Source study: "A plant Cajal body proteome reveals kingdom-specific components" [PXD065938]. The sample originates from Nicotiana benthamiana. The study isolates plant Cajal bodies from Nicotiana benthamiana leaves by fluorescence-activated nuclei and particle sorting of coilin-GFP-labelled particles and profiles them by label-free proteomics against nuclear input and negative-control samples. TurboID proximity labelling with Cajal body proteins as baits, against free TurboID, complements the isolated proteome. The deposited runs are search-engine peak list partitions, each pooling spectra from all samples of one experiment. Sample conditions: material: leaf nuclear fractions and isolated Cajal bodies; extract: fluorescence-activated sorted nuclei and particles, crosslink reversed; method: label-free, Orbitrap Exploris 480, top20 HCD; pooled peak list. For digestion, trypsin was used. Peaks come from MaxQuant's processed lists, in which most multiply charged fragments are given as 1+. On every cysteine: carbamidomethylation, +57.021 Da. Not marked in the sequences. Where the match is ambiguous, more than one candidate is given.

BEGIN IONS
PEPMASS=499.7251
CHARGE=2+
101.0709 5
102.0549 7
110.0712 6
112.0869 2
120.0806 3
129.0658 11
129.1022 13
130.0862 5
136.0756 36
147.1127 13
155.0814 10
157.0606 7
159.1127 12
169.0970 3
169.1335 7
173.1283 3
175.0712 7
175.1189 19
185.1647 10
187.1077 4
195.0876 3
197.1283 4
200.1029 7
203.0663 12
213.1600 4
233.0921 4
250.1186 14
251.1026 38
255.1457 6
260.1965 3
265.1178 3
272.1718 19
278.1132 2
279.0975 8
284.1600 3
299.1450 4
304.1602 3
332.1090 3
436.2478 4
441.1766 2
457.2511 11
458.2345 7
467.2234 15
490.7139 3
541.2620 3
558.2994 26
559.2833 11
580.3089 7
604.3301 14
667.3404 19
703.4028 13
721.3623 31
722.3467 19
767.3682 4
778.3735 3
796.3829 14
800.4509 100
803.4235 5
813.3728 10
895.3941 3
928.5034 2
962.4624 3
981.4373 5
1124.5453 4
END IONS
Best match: SDESIYER, probability 99%
Mods: none | Chemical formula: C41H63N11O18 | Theoretical neutral mass: 997.4353 Da | Explained intensity: 22% | Cleavages seen: 6 of 7 | Order not shown by the fragments: S1-D2
Identified fragments:
ion	m/z
imm E	102.0549
imm R-NH3	112.0869
imm Y	136.0756
a(2)	175.0712
y(1)	175.1189
b(2)	203.0663
y(2)	304.1602
b(3)	332.1090
y(3)	467.2234
precursor-H2O^2	490.7139
y(4)	580.3089
y(5)	667.3404
y(6)-H2O	778.3735
y(6)	796.3829